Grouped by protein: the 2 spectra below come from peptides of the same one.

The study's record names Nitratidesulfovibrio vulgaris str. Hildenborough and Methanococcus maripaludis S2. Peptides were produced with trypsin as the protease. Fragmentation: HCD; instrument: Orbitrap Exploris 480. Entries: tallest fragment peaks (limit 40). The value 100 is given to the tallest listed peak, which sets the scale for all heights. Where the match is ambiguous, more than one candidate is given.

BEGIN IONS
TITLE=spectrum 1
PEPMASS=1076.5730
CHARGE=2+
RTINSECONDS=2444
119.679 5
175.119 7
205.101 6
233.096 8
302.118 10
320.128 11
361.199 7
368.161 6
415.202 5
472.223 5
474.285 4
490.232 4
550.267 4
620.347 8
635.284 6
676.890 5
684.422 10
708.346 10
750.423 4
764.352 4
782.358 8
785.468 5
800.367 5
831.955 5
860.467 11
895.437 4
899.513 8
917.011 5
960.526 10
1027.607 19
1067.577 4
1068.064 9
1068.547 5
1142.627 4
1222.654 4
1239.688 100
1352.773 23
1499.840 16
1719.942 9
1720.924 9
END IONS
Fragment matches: 175.119 is y1 +R, 361.199 is y2 +W, 474.285 is y3 +I, 684.422 is y5 +PI, 785.468 is y6 +T, 899.513 is y7 +N, 1027.607 is y8 +K, 1142.627 is y9 +D, 1239.688 is y10 +P, 620.347 is y10++, 1352.773 is y11 +L, 676.890 is y11++, 1499.840 is y12 +F, 750.423 is y12++, 831.955 is y13++ +Y, 860.467 is y14++ +G, 917.011 is y15++ +I, 960.526 is y16++ +S, 233.096 is b2 +TM, 320.128 is b3 +S, 490.232 is b5 +IG, 800.367 is b7 +YF, 1222.654 is y10-NH3, 302.118 is b3-H2O, 415.202 is b4-H2O, 472.223 is b5-H2O, 635.284 is b6-H2O, 782.358 is b7-H2O, 895.437 is b8-H2O, 205.101 is a2, 1068.064 is prec-NH3++, 368.161 is GYF internal
Shortlist:
- TMSIGYFLPDKNTPIIWR, probability 0.99

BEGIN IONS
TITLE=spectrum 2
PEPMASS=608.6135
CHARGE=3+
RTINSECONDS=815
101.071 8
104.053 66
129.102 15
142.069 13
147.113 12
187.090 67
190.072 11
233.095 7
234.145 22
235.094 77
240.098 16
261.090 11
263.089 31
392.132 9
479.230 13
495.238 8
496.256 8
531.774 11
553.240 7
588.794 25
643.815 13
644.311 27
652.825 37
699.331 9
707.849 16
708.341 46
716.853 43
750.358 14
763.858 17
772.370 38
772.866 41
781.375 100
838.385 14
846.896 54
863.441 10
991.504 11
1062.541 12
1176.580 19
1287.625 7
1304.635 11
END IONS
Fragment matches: 147.113 is y1 +K, 234.145 is y2 +S, 479.230 is y4 +NM, 750.358 is y6 +RD, 863.441 is y7 +I, 991.504 is y8 +Q, 496.256 is y8++, 1062.541 is y9 +A, 531.774 is y9++, 1176.580 is y10 +N, 588.794 is y10++, 1304.635 is y11 +Q, 652.825 is y11++, 716.853 is y12++ +Q, 781.375 is y13++ +E, 846.896 is y14++ +M, 263.089 is b2 +MM, 392.132 is b3 +E, 129.102 is y1-H2O, 1287.625 is y11-NH3, 643.815 is y11-H2O++, 644.311 is y11-NH3++, 707.849 is y12-H2O++, 708.341 is y12-NH3++, 772.370 is y13-H2O++, 772.866 is y13-NH3++, 838.385 is y14-NH3++, 235.094 is a2, 233.095 is ME-CO internal, 261.090 is ME internal, 101.071 is immonium Q, 104.053 is immonium M
Shortlist:
- MMEQQNAQIRDNMSK, probability 0.99

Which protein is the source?
Iron-sulfur cluster carrier protein (MMP0704, Q6LZC5, Methanococcus maripaludis).

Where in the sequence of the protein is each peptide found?
MMEQQNAQIRDNMSK (24-38), TMSIGYFLPDKNTPIIWR (113-130).

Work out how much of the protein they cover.
Of the 289 residues in the protein, the peptides cover 33, or 11%.